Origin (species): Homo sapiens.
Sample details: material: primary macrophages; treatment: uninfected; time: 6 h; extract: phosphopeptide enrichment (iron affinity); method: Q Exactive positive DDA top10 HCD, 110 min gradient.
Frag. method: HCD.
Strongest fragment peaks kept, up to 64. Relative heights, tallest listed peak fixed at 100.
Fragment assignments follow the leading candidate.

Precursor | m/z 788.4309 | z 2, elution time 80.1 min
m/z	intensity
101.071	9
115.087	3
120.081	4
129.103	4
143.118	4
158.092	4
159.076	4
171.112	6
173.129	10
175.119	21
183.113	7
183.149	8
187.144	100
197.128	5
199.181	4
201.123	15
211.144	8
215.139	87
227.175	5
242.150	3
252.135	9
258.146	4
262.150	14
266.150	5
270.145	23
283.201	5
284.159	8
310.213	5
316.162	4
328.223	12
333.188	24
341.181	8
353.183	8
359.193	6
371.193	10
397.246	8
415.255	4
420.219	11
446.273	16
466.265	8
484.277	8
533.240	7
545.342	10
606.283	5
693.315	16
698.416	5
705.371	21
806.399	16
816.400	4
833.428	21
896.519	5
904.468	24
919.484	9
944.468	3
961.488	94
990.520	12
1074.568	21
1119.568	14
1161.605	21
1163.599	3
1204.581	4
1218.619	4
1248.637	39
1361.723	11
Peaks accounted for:
y1: 175.12
y2: 262.15
y3: 333.19
y4: 446.27
y5: 545.34
y6: 705.37
y7: 833.43
y8: 904.47
y9: 961.49
y10: 1074.57
y11: 1161.61
y12: 1248.64
y13: 1361.72
b2: 215.14
b3: 328.22
b4: 415.26
y1-NH3: 158.09
y3-NH3: 316.16
y7-NH3: 816.40
y9-NH3: 944.47
b2-H2O: 197.13
b3-H2O: 310.21
b4-H2O: 397.25
b5-H2O: 484.28
a2: 187.14
LG-CO internal: 143.12
AS internal: 159.08
LG internal: 171.11
LS-CO internal: 173.13
LS-H2O internal: 183.11
LL-CO internal: 199.18
LS internal: 201.12
LL internal: 227.18
LGA internal: 242.15
SLG internal: 258.15
immonium Q: 101.07
Matches:
1) TLLSSLGAQC[Carbamidomethyl]VIASR (confidence 99%)
Modified residues: carbamidomethylation on C10
Calculated mass: 1574.8450 Da
Error: +1.4 ppm
Bonds covered: 13 of 14
Species: Homo sapiens